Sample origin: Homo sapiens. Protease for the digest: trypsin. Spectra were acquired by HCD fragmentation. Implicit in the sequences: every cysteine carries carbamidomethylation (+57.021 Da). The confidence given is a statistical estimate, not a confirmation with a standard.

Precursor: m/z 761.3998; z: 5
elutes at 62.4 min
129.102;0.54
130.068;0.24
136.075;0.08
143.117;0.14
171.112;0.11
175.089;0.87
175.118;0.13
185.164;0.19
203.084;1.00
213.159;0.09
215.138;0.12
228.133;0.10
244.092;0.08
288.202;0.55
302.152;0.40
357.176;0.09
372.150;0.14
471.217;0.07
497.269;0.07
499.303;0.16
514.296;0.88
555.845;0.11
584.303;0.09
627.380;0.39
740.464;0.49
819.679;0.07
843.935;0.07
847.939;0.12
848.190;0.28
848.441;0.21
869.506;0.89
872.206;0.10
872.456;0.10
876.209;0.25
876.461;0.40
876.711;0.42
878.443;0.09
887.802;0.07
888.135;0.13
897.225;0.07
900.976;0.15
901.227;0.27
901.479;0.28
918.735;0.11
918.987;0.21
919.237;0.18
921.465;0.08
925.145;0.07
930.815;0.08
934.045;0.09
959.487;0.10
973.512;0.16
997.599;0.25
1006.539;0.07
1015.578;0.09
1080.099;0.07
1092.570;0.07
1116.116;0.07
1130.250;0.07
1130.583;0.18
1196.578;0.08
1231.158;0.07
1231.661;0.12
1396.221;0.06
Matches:
1. MAVLNEQVKEAEGSSAEYKKEIEELKELLPEIR: confident, 99%
Modified residues: none
Chemical formula: C166H276N42O57S
Theoretical neutral mass: 3801.9710 Da
Error: -2.2 ppm
Intensity explained: 63%
Bonds covered: 19 of 32
Source protein: Nuclear autoantigenic sperm protein (NASP, P49321)
Measured neutral mass: 3801.963 Da
Order not fixed by the main ion series: M1-A2, N5-Q7, A11-E12, G13-A16, K19-E24, P30-E31
Matched peaks: Y immonium = 136.08 | int(AV-CO) = 143.12 | int(AV) = 171.11 | a2 = 175.09 | y1 = 175.12 | int(VL-CO) = 185.16 | b2 = 203.08 | int(VL) = 213.16 | int(LN) = 228.13 | int(NE) = 244.09 | y2 = 288.20 | b3 = 302.15 | int(LNE) = 357.18 | int(NEQ) = 372.15 | int(NEQV) = 471.22 | y4-NH3 = 497.27 | y8++ = 499.30 | y4 = 514.30 | y9++ = 555.85 | y5 = 627.38 | y6 = 740.46 | y7 = 869.51 | y23+++ = 887.80 | y23+++ M+1 = 888.14 | y24+++ = 930.82 | y15++ = 934.05 | y25+++ = 973.51 | y8 = 997.60 | y26+++ = 1006.54 | y16++ = 1015.58 | y17++ = 1080.10 | y29+++ = 1130.25 | y29+++ M+1 = 1130.58 | y21++ = 1231.16 | y21++ M+1 = 1231.66